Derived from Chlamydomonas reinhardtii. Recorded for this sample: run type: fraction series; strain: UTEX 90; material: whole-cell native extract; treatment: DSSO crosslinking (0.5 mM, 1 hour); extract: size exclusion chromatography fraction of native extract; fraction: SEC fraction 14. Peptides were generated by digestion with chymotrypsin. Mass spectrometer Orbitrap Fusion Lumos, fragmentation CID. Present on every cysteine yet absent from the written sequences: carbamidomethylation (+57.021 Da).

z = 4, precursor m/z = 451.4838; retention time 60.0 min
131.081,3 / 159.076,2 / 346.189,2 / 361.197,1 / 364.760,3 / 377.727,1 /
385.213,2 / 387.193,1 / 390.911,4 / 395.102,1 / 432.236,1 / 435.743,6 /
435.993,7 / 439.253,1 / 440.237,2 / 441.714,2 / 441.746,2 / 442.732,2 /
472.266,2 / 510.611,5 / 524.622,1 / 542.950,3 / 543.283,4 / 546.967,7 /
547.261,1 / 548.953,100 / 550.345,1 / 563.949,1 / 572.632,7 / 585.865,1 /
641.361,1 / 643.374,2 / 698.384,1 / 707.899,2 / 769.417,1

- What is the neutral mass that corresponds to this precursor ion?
  1801.906 Da, calculated as (m/z − 1.00728) × 4.

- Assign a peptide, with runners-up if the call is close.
  SADDEDAELEKRLAKL - 0.99

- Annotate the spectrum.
  a2 131.08; b2 159.08; y6 2+ 364.76; y10 3+ 390.91; y12 3+ 472.27; y13 3+ 510.61; y14 3+ 548.95; y9 2+ 550.35; y15 3+ 572.63; y10 2+ 585.87; y11 2+ 643.37; y12 2+ 707.90

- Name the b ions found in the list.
  b2.